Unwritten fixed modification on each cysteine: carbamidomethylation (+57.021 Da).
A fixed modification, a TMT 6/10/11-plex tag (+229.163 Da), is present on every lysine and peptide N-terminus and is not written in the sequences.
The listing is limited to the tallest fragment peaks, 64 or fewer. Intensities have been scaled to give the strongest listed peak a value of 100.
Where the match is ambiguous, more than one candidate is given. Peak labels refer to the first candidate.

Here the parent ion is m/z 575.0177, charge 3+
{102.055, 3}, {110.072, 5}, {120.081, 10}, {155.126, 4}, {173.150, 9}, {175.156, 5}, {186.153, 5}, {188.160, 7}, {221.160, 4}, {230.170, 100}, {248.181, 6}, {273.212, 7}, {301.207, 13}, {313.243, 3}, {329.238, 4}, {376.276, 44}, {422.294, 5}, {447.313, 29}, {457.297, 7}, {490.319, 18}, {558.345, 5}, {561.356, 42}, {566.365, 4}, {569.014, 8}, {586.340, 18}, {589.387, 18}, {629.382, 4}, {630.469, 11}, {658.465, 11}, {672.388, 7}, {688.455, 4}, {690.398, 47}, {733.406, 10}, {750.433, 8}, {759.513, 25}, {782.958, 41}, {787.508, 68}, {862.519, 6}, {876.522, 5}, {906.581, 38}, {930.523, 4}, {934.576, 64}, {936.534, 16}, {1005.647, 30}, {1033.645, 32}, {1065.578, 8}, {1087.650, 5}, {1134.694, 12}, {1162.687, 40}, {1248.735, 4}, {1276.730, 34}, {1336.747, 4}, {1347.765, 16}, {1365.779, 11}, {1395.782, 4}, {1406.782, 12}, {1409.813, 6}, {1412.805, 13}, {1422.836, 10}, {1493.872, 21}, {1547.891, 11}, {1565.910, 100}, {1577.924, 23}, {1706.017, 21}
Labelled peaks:
376.28 y1 +K
447.31 y2 +A
561.36 y3 +N
690.40 y4 +E
936.53 y6 +FV
1065.58 y7 +E
1422.84 y8 +K
301.21 b1 +A
658.47 b2 +K
787.51 b3 +E
934.58 b4 +F
1033.65 b5 +V
1162.69 b6 +E
1276.73 b7 +N
1347.77 b8 +A
672.39 y4-H2O
273.21 a1
630.47 a2
759.51 a3
906.58 a4
1005.65 a5
1134.69 a6
1248.74 a7
569.01 p-H2O+++
102.06 E immonium
120.08 F immonium
230.17 whole tag
Sequence: AKEFVENAK (99%)
Molecular formula: C70[13C]12H134N15[15N]3O21
Source protein: UPF0337 protein SAV0840 (SAV0840, Q99VG5)
Position in protein: 40-48
Measured neutral mass: 1722.031 Da
Residues the ladder does not order: none

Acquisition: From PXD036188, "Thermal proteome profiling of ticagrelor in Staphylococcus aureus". Source species: Staphylococcus aureus. The sample: tmt mix: ticagrelor doses and temperatures (2D thermal proteome profiling). The protease here was trypsin. What were the spectra measured on? Q Exactive.